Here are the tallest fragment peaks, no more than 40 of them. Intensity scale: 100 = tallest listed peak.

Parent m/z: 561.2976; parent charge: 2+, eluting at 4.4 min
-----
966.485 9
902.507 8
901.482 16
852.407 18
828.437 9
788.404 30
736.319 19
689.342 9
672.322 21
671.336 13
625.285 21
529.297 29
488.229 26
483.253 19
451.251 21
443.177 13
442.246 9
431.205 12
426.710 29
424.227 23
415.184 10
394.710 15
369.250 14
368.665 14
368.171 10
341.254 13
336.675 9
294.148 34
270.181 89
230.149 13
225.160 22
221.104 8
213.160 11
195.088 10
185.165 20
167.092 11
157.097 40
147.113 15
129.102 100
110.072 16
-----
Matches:
1. GVIVQHGHM[+15.9949]K (very high)
Precursor error: -0.4 ppm
Matched intensity: 78%
Backbone bonds with an ion: 8 of 9
Taxon: Salmo salar
Residues whose order the peaks leave open: G1-V2
Peaks accounted for:
-----
966.485 9 unknown
902.507 8 unknown
901.482 16 unknown
852.407 18 y7
828.437 9 b8
788.404 30 unknown
736.319 19 y6-NH3
689.342 9 y6-CH4SO
672.322 21 unknown
671.336 13 unknown
625.285 21 y5
529.297 29 parent-CH4SO++
488.229 26 y4
483.253 19 y8++
451.251 21 y8-CH4SO++
443.177 13 unknown
442.246 9 unknown
431.205 12 y3
426.710 29 y7++
424.227 23 y4-CH4SO
415.184 10 unknown
394.710 15 y7-CH4SO++
369.250 14 b4
368.665 14 y6-NH3++
368.171 10 unknown
341.254 13 a4
336.675 9 unknown
294.148 34 y2
270.181 89 b3
230.149 13 y2-CH4SO
225.160 22 unknown
221.104 8 unknown
213.160 11 int(VI)
195.088 10 int(HG)
185.165 20 int(VI-CO)
167.092 11 int(HG-CO)
157.097 40 b2
147.113 15 y1
129.102 100 a2
110.072 16 immonium H
-----

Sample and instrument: The sample material stems from Salmo salar. Experimental condition: material: blood serum. Protein cleavage by trypsin. The mass spectrometer used was Q Exactive, with HCD as the fragmentation method.